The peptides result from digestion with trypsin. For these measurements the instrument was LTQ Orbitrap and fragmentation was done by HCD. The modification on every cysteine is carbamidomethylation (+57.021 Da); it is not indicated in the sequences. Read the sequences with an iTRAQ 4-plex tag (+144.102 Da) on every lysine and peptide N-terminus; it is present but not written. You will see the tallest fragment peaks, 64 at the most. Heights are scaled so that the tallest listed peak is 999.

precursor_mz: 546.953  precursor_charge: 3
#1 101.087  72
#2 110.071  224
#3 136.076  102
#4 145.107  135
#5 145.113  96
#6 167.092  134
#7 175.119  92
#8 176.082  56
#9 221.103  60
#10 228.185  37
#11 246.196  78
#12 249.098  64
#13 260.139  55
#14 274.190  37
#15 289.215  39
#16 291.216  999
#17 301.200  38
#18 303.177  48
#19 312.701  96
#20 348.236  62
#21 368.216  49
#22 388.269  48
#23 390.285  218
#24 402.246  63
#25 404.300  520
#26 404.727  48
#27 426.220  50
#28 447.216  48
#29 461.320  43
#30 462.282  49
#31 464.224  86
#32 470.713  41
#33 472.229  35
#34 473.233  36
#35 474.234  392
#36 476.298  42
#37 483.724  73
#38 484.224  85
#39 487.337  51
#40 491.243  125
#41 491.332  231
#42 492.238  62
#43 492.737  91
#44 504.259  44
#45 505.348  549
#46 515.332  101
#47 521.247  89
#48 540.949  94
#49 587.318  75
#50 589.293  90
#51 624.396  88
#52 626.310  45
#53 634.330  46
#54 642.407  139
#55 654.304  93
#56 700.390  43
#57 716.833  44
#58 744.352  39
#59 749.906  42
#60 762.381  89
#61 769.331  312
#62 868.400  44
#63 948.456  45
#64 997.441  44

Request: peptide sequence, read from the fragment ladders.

Precursor m/z 546.953, charge 3+, neutral mass 1637.837 Da.

Starting from water plus a proton (19.018), the y series reads from the C-terminus:
y1 291.216: +272.198 = K(+144.10)
y2 404.300: +113.084 = L/I
y3 505.348: +101.048 = T
y4 642.407: +137.059 = H
Subtract the last y ion from the whole peptide (MH+): 996.44 = a stretch that the mass alone does not identify

Series: b; read from: N-terminus; start: a proton (1.007):
b? 491.243: +490.236 = a stretch that the mass alone does not identify
b? 654.304: +163.061 = Y
b? 769.331: +115.027 = D
b? 868.400: +99.069 = V
b? 997.441: +129.041 = E

Sequence with mass gaps: (490.236 Da)YDVEHTLK. Leu and Ile weigh the same, so both are written L.

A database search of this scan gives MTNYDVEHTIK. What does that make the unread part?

(+144.10)-MTN accounts for the 490.236 gap (calc. 490.233).
Whole peptide: calculated 1637.833 Da, measured 1637.837.

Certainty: almost certain
Fragment matches: 110.07 = imm(H); 136.08 = imm(Y); 274.19 = y1-NH3+; 291.22 = y1+; 312.70 = y4-H2O++; 404.30 = y2+; 473.23 = b3-H2O+; 487.34 = y3-H2O+; 491.24 = b3+; 505.35 = y3+; 540.95 = p-H2O+++; 624.40 = y4-H2O+; 626.31 = a4+; 642.41 = y4+; 654.30 = b4+; 769.33 = b5+; 868.40 = b6+; 997.44 = b7+